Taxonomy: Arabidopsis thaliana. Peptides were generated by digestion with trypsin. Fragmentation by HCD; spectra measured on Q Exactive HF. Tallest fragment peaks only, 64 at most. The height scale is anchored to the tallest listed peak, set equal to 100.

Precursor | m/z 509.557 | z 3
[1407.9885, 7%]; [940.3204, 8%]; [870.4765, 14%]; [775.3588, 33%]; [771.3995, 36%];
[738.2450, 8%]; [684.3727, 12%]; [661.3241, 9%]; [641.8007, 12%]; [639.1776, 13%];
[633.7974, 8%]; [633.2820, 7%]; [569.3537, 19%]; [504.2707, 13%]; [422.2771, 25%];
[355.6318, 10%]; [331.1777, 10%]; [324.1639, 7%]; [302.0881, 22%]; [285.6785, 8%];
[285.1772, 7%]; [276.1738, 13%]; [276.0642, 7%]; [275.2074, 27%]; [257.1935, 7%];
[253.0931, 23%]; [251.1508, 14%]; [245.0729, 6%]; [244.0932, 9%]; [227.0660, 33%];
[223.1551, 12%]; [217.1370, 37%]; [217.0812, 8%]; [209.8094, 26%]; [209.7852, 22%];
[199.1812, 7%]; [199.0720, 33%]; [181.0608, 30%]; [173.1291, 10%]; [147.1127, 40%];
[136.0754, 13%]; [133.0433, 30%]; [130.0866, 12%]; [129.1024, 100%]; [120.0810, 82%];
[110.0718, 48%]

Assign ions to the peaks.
{"147.1127": "y1+", "275.2074": "y2+", "422.2771": "y3+", "569.3537": "y4+", "285.1772": "y4++", "684.3727": "y5+", "771.3995": "y6+", "870.4765": "y7+", "504.2707": "y8++", "641.8007": "y10++", "245.0729": "b2+", "129.1024": "y1-H2O+", "130.0866": "y1-NH3+", "633.2820": "y10-NH3++", "227.0660": "b2-H2O+", "639.1776": "b5-H2O+", "738.2450": "b6-H2O+", "940.3204": "b8-H2O+", "217.0812": "a2+", "253.0931": "internal-DH", "276.0642": "internal-DC(+57.02)", "276.1738": "internal-FK", "110.0718": "Imm-H", "120.0810": "Imm-F", "133.0433": "Imm-C(cam)"}

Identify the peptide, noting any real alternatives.
EDC(+57.02)DHVSDFFKK (0.99)